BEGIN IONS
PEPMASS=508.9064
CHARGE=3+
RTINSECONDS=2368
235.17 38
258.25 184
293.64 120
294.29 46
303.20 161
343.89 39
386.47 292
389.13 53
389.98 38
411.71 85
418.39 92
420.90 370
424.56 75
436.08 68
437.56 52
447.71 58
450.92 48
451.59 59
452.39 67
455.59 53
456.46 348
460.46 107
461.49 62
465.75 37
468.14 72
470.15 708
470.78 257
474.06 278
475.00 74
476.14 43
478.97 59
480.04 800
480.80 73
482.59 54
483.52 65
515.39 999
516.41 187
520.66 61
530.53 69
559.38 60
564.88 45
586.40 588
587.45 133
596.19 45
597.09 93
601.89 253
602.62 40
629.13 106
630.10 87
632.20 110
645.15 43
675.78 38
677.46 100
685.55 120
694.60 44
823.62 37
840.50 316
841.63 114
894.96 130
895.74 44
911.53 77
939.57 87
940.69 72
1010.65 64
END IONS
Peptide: PHDPTEYVAPDGAR [secure]
Modifications: none
Molecular formula: C66H97N19O23
Theoretical neutral mass: 1523.7005 Da
Precursor error: -2.0 ppm
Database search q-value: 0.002
Protein: Aldo/keto reductase (JK351_10530, A0A8T5CQN5)
Protein positions: 232-245
Organism: Haloferax volcanii
Neutral mass: 1523.697 Da
What each peak is:
235.17 b(2)
258.25 y(5)^2+
303.20 y(3)
411.71 b(7)-H2O^2+
418.39 y(4)
420.90 b(7)^2+
470.15 b(8)^2+
515.39 y(5)
516.41 y(5) M+1
586.40 y(6)
587.45 y(6) M+1
677.46 b(6)
685.55 y(7)
840.50 b(7)
841.63 b(7) M+1
939.57 b(8)
1010.65 b(9)

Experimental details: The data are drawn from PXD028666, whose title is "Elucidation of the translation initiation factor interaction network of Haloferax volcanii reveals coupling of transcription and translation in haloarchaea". In terms of species, the sample is from Haloferax volcanii. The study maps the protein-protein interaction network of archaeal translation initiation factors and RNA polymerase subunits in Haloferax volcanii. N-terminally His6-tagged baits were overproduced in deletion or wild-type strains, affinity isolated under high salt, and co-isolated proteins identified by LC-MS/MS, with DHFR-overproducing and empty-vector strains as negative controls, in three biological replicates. Experimental condition: material: cytoplasmic extract, nickel affinity eluate; extract: His6-tag co-affinity isolation, tryptic digest. The digesting enzyme was trypsin. The peptide ions were fragmented by CID; the mass spectrometer was LTQ Orbitrap Velos. Fragment tolerance: 0.5 m/z.